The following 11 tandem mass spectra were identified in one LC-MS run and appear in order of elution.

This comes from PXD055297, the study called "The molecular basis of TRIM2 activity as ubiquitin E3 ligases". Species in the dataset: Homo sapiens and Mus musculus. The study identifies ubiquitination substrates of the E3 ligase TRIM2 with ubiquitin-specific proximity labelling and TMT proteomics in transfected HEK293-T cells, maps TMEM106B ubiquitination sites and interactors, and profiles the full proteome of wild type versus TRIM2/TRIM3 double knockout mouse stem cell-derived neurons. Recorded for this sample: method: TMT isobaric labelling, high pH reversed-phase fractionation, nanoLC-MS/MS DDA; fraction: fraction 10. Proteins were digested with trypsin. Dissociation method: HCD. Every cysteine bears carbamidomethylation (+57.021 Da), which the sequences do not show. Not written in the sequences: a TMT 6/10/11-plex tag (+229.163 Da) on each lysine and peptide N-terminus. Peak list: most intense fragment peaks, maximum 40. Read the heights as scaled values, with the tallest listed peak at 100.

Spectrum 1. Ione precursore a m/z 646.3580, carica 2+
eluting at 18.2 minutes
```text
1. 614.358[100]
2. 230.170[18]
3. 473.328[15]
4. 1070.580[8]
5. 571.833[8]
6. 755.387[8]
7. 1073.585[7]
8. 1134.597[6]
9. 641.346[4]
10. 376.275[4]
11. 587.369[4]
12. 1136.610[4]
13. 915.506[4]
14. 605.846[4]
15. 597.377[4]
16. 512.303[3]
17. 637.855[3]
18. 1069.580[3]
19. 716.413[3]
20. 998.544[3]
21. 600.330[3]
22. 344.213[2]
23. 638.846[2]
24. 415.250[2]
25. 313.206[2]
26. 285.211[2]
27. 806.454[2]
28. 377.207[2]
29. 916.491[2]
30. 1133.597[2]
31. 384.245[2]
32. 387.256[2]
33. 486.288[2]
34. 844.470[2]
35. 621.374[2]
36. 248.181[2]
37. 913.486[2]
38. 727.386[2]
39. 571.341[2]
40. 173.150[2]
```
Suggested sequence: M(ox)AQENPK [high]
Modifications: oxidation on M1 | Molecular formula: C49[13C]8H96N12[15N]2O17S | Calculated mass: 1290.7008 Da | Matched intensity: 67%
Peak identities:
intact tag 230.17
y(1) 376.28
b(1) 377.21
b(2)-CH4SO 384.25
y(2) 473.33
b(3)-CH4SO 512.30
y(3) 587.37
precursor-CH4SO²⁺ 614.36
b(4)-CH4SO 641.35
y(4) 716.41
b(5)-CH4SO 755.39
y(5) 844.47
y(6) 915.51
Likely also present: NAANASASK [z=2] - b(2) 415.25, b(3) 486.29, b(4) 600.33, y(4) 621.37, y(6) 806.45

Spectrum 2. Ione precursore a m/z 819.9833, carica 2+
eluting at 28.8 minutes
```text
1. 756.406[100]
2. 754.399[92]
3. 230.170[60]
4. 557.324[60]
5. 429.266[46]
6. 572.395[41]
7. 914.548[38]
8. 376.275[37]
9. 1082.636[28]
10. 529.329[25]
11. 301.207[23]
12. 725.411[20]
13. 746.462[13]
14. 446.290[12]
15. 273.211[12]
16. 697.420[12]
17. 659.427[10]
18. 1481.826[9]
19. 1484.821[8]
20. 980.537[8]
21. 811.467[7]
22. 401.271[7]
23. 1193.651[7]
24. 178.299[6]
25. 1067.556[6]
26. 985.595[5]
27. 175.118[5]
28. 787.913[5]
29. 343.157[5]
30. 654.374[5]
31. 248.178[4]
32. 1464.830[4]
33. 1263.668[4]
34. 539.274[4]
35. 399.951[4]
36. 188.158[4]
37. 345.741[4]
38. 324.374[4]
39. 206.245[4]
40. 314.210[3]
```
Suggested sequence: AQQPAPASSPVK [very high]
Modifications: only the fixed ones | Molecular formula: C67[13C]8H125N17[15N]2O21 | Calculated mass: 1637.9507 Da | Matched intensity: 61% | Species: Mus musculus
Peak identities:
intact tag 230.17
a(1) 273.21
b(1) 301.21
y(1) 376.28
a(2) 401.27
b(2) 429.27
a(3) 529.33
b(3) 557.32
y(3) 572.40
b(4) 654.37
y(4) 659.43
a(5) 697.42
b(5) 725.41
y(5) 746.46
precursor-NH3²⁺ 811.47
y(7) 914.55
b(8) 980.54
b(9) 1067.56
y(9) 1082.64

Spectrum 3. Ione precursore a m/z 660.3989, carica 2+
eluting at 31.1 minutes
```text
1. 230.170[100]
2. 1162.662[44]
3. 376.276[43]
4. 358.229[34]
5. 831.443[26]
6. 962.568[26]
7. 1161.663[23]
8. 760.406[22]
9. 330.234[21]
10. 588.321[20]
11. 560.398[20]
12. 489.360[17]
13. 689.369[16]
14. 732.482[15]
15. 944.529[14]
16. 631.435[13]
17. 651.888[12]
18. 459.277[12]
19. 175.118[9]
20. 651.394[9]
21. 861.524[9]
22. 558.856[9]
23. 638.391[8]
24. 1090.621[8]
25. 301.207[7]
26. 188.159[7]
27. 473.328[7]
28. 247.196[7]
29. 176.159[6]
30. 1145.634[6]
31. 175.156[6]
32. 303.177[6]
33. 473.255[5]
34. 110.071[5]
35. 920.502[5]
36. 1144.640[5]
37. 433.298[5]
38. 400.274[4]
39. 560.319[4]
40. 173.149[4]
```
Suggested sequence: QTETAALK [very high]
Modifications: only the fixed ones | Molecular formula: C52[13C]8H104N12[15N]2O18 | Calculated mass: 1318.7862 Da | Matched intensity: 69%
Peak identities:
intact tag 230.17
a(1) 330.23
b(1) 358.23
y(1) 376.28
b(2) 459.28
y(2) 489.36
y(3) 560.40
b(3) 588.32
y(4) 631.44
precursor-H2O²⁺ 651.39
precursor-NH3²⁺ 651.89
b(4) 689.37
y(5) 732.48
b(5) 760.41
b(6) 831.44
y(6) 861.52
b(7) 944.53
y(7) 962.57

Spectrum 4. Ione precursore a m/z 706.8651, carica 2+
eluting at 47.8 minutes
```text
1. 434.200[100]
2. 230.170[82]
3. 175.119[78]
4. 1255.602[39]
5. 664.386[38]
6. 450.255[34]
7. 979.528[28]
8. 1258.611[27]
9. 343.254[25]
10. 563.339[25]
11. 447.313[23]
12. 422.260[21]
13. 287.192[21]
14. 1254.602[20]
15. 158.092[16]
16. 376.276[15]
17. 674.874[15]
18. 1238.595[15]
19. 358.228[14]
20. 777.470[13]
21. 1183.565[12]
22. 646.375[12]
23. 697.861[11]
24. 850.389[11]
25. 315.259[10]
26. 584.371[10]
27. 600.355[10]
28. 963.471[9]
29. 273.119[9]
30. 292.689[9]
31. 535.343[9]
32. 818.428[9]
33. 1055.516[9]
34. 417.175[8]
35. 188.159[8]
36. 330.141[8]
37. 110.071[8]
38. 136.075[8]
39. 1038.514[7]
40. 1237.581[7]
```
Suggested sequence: GYLTLSDSGDR [very high]
Modifications: only the fixed ones | Molecular formula: C57[13C]4H98N15[15N]O22 | Calculated mass: 1411.7146 Da | Matched intensity: 65% | Species: Mus musculus
Peak identities:
immonium Y 136.08
y(1)-NH3 158.09
y(1) 175.12
intact tag 230.17
y(2)-NH3 273.12
b(1) 287.19
y(3)-NH3 330.14
y(4)-NH3 417.18
a(2) 422.26
y(4) 434.20
b(2) 450.26
a(3) 535.34
b(3) 563.34
b(4)-H2O 646.38
b(4) 664.39
precursor-H2O²⁺ 697.86
b(5) 777.47
y(8) 850.39
y(9) 963.47
b(7) 979.53

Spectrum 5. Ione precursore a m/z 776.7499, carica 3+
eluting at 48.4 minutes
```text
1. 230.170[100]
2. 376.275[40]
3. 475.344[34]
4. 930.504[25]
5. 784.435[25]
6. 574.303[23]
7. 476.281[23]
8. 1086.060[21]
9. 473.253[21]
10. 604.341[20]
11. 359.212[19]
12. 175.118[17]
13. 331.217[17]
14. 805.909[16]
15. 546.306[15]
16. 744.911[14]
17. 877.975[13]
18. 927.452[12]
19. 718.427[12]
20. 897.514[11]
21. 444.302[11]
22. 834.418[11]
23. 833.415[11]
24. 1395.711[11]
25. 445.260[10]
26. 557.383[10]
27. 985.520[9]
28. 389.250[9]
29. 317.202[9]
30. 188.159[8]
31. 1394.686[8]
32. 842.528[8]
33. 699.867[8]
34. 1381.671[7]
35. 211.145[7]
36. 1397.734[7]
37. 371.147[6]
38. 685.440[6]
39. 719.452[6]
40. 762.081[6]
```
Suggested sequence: ENTPLLNCARPDQDVK [very high]
Modifications: only the fixed ones | Molecular formula: C93[13C]8H168N26[15N]2O32S | Calculated mass: 2327.2309 Da | Matched intensity: 64% | Species: Mus musculus
Peak identities:
internal-PL 211.15
intact tag 230.17
a(1) 331.22
b(1) 359.21
y(1) 376.28
a(2) 445.26
b(2) 473.25
y(2) 475.34
a(3) 546.31
b(3) 574.30
b(10)²⁺ 699.87
y(4) 718.43
b(5) 784.44
b(12)²⁺ 805.91
y(13)²⁺ 877.98
b(6) 897.51
b(14)²⁺ 927.45
y(6) 930.50
y(15)²⁺ 985.52

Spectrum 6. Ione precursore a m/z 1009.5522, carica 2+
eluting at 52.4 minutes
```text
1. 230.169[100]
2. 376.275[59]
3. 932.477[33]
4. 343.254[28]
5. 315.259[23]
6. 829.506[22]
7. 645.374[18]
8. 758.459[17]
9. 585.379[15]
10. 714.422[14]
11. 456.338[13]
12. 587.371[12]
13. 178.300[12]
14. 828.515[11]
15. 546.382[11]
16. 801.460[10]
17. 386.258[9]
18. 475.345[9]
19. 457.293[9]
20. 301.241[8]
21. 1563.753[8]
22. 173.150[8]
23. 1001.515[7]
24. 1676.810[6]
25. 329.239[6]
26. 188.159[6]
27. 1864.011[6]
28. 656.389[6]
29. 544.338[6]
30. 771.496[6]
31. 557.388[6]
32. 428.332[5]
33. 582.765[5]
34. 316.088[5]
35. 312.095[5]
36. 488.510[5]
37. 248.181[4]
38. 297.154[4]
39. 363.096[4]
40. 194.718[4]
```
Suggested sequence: IIEESTQCGPQAVK [very high]
Modifications: only the fixed ones | Molecular formula: C81[13C]8H150N20[15N]2O28S | Calculated mass: 2017.0920 Da | Matched intensity: 57% | Species: Mus musculus
Peak identities:
intact tag 230.17
internal-PQA 297.15
a(1) 315.26
b(1) 343.25
y(1) 376.28
b(2) 456.34
y(2) 475.35
y(3) 546.38
a(3) 557.39
b(3) 585.38
b(4) 714.42
y(5) 771.50
b(5) 801.46
y(6) 828.52

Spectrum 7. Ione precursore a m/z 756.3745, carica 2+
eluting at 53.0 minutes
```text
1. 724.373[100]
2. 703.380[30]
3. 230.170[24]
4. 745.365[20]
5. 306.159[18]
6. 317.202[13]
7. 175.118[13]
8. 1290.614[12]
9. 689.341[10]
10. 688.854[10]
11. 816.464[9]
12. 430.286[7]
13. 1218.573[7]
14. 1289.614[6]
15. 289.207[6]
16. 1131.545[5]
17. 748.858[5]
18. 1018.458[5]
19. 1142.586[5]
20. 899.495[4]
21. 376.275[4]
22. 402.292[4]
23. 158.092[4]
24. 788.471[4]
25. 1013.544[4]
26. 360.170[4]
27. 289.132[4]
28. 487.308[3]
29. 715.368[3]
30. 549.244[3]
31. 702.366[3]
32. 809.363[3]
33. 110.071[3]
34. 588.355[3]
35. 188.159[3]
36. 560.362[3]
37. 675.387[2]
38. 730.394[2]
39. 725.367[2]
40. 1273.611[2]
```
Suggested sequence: SLGTDLM(ox)NEMR [very high]
Modifications: oxidation on M7 | Molecular formula: C58[13C]4H107N16[15N]O22S2 | Calculated mass: 1510.7323 Da | Matched intensity: 78%
Peak identities:
y(1)-NH3 158.09
y(1) 175.12
intact tag 230.17
y(2)-NH3 289.13
a(1) 289.21
y(2) 306.16
b(1) 317.20
a(2) 402.29
b(2) 430.29
b(3) 487.31
y(4) 549.24
a(4) 560.36
b(4) 588.36
a(5) 675.39
b(5) 703.38
precursor-CH4SO²⁺ 724.37
y(6)-CH4SO 745.37
a(6) 788.47
y(6) 809.36
b(6) 816.46
b(8)-CH4SO 1013.54
y(9)-CH4SO 1018.46
y(10)-CH4SO 1131.55
b(9)-CH4SO 1142.59

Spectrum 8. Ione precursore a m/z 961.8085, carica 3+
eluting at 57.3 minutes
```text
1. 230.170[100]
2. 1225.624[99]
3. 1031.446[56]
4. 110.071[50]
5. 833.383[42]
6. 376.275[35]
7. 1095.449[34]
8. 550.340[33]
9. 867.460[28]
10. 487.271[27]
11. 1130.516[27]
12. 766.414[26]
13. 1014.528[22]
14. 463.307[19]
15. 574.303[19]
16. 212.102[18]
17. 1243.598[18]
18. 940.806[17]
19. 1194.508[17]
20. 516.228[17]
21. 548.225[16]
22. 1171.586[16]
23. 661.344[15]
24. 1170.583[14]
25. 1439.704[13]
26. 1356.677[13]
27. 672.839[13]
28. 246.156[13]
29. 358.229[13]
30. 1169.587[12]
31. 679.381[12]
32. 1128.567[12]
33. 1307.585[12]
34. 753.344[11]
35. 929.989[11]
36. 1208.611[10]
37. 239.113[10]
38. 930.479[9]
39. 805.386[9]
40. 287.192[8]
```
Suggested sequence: GAESSGDM(ox)DVLLTHPNFTSESSK [very high]
Modifications: oxidation on M8 | Molecular formula: C116[13C]8H197N29[15N]2O45S | Calculated mass: 2882.4010 Da | Matched intensity: 80% | Species: Mus musculus
Peak identities:
immonium H 110.07
internal-PN 212.10
intact tag 230.17
internal-TH 239.11
b(1) 287.19
b(2) 358.23
y(1) 376.28
y(2) 463.31
b(3) 487.27
y(3) 550.34
b(4) 574.30
y(10)-H2O²⁺ 672.84
y(4) 679.38
y(5) 766.41
a(7) 805.39
b(7) 833.38
y(6) 867.46
y(7) 1014.53
b(9)-CH4SO 1031.45
b(9) 1095.45
y(8) 1128.57
b(10)-CH4SO 1130.52
b(10) 1194.51
y(9) 1225.62
b(11)-CH4SO 1243.60
b(12)-CH4SO 1356.68

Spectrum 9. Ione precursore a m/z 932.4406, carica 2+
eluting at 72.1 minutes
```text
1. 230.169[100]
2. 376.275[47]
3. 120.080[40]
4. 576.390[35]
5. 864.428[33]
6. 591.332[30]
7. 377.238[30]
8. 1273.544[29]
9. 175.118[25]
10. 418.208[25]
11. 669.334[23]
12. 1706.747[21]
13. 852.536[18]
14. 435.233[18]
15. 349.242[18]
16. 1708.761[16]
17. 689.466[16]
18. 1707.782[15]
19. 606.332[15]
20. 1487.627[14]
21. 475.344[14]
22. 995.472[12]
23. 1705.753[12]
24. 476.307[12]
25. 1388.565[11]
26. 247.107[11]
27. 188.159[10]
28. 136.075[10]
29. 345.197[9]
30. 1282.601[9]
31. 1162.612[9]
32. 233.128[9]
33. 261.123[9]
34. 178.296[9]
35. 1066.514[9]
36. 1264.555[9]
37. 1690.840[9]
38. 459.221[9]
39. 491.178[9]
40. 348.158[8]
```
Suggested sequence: FVDSGEMAESFPYR [very high]
Modifications: only the fixed ones | Molecular formula: C81[13C]4H123N18[15N]O26S | Calculated mass: 1862.8712 Da | Matched intensity: 61%
Peak identities:
immonium F 120.08
immonium Y 136.08
y(1) 175.12
intact tag 230.17
internal-PY-CO 233.13
internal-PY 261.12
a(1) 349.24
b(1) 377.24
y(3)-NH3 418.21
y(3) 435.23
b(2) 476.31
b(3) 591.33
y(5) 669.33
b(6) 864.43
b(7) 995.47
b(8) 1066.51
b(10)-H2O 1264.56
y(11) 1273.54
y(12) 1388.57
y(13) 1487.63

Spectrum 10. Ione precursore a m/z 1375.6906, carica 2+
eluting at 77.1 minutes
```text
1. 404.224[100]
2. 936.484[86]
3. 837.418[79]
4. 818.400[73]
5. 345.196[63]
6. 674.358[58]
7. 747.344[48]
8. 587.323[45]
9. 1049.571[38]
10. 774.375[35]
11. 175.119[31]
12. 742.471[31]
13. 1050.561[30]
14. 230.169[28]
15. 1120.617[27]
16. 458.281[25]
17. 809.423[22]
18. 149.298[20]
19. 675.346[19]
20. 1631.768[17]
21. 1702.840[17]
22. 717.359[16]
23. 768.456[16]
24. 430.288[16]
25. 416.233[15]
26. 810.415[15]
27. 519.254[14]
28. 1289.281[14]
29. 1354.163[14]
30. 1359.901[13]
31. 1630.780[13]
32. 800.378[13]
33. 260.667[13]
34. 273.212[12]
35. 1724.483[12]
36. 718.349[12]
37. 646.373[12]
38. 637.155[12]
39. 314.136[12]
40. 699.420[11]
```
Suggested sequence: DIESYVLATNSGLGPADTPTDAASR [very high]
Modifications: only the fixed ones | Molecular formula: C114[13C]4H189N30[15N]O44 | Calculated mass: 2749.3609 Da | Matched intensity: 65% | Species: Mus musculus
Peak identities:
y(1) 175.12
intact tag 230.17
internal-DTP 314.14
b(1) 345.20
y(4) 404.22
a(2) 430.29
b(2) 458.28
y(5) 519.25
b(3) 587.32
b(4) 674.36
y(7) 717.36
a(5) 809.42
y(8) 818.40
b(5) 837.42
b(6) 936.48
b(7) 1049.57
b(8) 1120.62
y(17) 1630.78

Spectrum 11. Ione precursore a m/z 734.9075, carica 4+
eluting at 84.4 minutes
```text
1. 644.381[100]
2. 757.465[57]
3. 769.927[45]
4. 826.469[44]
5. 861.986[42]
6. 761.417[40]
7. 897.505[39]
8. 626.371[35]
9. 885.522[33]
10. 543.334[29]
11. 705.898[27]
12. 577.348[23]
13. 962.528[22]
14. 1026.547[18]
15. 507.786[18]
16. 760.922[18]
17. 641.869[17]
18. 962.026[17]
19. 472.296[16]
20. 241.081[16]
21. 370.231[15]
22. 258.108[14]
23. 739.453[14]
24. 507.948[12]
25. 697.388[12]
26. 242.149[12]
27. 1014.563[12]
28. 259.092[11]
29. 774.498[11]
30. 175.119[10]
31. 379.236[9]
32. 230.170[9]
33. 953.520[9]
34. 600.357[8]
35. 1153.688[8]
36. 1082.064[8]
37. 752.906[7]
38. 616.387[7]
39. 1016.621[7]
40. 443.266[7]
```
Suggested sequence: LEATLQEEAAIQQEHLEELKR [very high]
Modifications: only the fixed ones | Molecular formula: C122[13C]8H216N32[15N]2O42 | Calculated mass: 2935.6020 Da | Matched intensity: 92% | Species: Mus musculus
Peak identities:
y(1) 175.12
intact tag 230.17
internal-EE-H2O 241.08
internal-LQ 242.15
internal-QE 258.11
internal-EE 259.09
y(5)-H2O²⁺ 443.27
b(2) 472.30
b(3) 543.33
y(7)²⁺ 577.35
a(4) 616.39
b(4)-H2O 626.37
y(8)²⁺ 641.87
b(4) 644.38
y(9)-NH3²⁺ 697.39
y(9)²⁺ 705.90
b(5)-H2O 739.45
b(5) 757.47
y(10)-H2O²⁺ 760.92
y(10)-NH3²⁺ 761.42
y(10)²⁺ 769.93
y(4) 774.50
y(11)²⁺ 826.47
y(12)²⁺ 861.99
b(6) 885.52
y(13)²⁺ 897.51
y(14)-NH3²⁺ 953.52
y(14)²⁺ 962.03
y(14)²⁺ iso1 962.53
b(7) 1014.56
y(6) 1016.62
y(15)²⁺ 1026.55
b(17)²⁺ 1082.06
y(7) 1153.69